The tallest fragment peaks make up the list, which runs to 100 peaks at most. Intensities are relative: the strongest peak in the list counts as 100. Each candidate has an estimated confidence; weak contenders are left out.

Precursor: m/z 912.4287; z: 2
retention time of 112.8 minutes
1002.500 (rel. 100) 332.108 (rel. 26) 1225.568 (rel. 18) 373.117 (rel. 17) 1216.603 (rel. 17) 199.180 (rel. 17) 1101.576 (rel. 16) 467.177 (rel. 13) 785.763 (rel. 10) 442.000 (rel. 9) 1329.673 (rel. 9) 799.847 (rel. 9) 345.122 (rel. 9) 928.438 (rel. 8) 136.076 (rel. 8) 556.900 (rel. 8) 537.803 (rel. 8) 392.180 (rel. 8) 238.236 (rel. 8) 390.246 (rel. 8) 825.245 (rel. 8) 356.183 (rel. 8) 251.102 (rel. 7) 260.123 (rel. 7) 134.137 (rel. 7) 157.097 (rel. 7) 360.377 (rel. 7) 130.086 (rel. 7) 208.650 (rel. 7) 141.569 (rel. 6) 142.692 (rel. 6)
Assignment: TDDYLDVPC[+57.0215]LETINR
How sure: high
Next best: none
Calculated monoisotopic mass: 1822.8407 Da | Error: +1.2 ppm | Share of listed intensity explained: 46% | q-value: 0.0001 | Protein match: Rab GDP dissociation inhibitor (GDI1, A0A671UIE1) | Protein's organism: Sparus aurata
Interpreted peaks: 1002.500 y8; 332.108 b3; 1216.603 y10; 1101.576 y9; 1329.673 y11; 136.076 imm Y; 392.180 int(DYL)

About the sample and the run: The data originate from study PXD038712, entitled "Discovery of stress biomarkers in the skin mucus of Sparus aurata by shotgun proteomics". Organism: Sparus aurata. Conditions of this sample: material: skin mucus; treatment: hypoxia. Protease used: trypsin. Note that the instrument was Q Exactive.